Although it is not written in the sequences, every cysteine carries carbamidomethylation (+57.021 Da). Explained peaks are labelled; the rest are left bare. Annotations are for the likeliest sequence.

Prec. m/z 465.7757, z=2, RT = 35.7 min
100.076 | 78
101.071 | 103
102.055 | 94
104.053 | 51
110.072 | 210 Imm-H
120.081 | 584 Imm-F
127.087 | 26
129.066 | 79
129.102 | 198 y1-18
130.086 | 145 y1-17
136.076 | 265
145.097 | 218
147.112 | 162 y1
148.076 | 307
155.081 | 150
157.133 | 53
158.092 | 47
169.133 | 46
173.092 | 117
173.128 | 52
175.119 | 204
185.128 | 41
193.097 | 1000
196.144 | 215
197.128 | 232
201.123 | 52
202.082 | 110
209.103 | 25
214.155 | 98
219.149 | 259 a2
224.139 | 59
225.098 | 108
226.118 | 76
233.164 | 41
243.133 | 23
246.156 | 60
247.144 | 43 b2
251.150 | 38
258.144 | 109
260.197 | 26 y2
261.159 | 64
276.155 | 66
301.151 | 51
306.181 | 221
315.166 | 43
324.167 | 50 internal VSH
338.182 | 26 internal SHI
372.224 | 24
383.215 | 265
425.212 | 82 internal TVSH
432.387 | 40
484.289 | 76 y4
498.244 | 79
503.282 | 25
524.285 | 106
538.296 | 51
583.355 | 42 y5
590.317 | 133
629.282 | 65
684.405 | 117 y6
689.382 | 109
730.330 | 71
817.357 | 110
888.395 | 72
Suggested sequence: VFTVSHIK [firm]
Mods: none | Theoretical neutral mass: 929.5335 Da | Precursor error: +3.6 ppm | Intensity explained: 26% | Cleavages seen: 5 of 7 | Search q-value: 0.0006 | Species: Mus musculus | Measured neutral mass: 929.537 Da | Residues whose order the peaks leave open: V1-F2, S5-H6

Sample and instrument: Species sampled: Mus musculus. Hippocampi homogenised in 25 mM ammonium bicarbonate, digested in-solution with trypsin, and analysed by label-free LC-MS/MS on a Q Exactive. The sample: strain: C57BL/6J; material: hippocampus; time: 7 days after status epilepticus induction. Digestion of the proteins employed trypsin. The spectra were recorded on Q Exactive.